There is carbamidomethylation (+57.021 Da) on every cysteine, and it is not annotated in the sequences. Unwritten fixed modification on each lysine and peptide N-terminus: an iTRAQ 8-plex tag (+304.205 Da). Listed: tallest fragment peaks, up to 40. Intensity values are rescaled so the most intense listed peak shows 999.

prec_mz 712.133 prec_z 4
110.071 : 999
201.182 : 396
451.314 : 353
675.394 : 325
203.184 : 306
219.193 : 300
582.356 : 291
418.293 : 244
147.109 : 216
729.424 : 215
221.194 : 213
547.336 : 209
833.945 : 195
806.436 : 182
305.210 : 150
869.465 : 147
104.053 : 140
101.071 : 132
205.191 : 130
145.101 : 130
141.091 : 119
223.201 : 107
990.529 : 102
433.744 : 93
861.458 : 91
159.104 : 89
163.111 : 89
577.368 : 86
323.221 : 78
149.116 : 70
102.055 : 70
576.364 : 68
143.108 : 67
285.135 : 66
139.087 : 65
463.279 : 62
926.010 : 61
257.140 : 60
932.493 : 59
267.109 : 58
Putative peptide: LEQMPSKEDAIEHFMK (confidence 99%)
Explained intensity: 61% | Bond coverage: 11 of 15 | Observed mass: 2844.503 Da | Order not shown by the fragments: P5-D9
Fragment ions:
110.071 : 999 Imm-H
201.182 : 396 ?
451.314 : 353 y1+
675.394 : 325 b3+
203.184 : 306 ?
219.193 : 300 ?
582.356 : 291 y2+
418.293 : 244 b1+
147.109 : 216 ?
729.424 : 215 y3+
221.194 : 213 ?
547.336 : 209 b2+
833.945 : 195 b9++
806.436 : 182 b4+
305.210 : 150 tag ion
869.465 : 147 b10++
104.053 : 140 Imm-M
101.071 : 132 Imm-Q
205.191 : 130 ?
145.101 : 130 ?
141.091 : 119 ?
223.201 : 107 ?
990.529 : 102 ?
433.744 : 93 y4++
861.458 : 91 internal PSKED
159.104 : 89 ?
163.111 : 89 ?
577.368 : 86 ?
323.221 : 78 ?
149.116 : 70 ?
102.055 : 70 Imm-E
576.364 : 68 ?
143.108 : 67 ?
285.135 : 66 internal HF
139.087 : 65 ?
463.279 : 62 ?
926.010 : 61 b11++
257.140 : 60 internal HF-CO
932.493 : 59 internal PSKEDA
267.109 : 58 internal EH

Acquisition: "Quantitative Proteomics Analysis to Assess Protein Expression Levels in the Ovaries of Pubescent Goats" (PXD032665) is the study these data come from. This sample is of Capra hircus origin. The sample: strain: Anhui white goat; material: ovary; itraq mix: prepubertal and pubertal ovaries. Cleavage enzyme: trypsin. The mass spectrometer was Q Exactive HF.